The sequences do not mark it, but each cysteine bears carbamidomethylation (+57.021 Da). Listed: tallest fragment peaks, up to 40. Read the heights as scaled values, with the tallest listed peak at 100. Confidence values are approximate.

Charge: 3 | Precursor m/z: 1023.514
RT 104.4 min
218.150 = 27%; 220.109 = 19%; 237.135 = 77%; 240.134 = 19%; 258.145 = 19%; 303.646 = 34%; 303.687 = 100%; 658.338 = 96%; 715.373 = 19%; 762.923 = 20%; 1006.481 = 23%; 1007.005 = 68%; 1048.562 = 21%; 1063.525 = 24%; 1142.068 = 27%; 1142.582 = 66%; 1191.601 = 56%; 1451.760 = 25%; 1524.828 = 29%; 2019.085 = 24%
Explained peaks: no ion series assigned
Candidate: no reliable match

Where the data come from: Material from Streptococcus mutans serotype C was analysed. The sample: material: cytoplasmic membrane; medium: Terleckyj defined medium; genotype: wild type. Cleaved with trypsin. The instrument used was Q Exactive HF.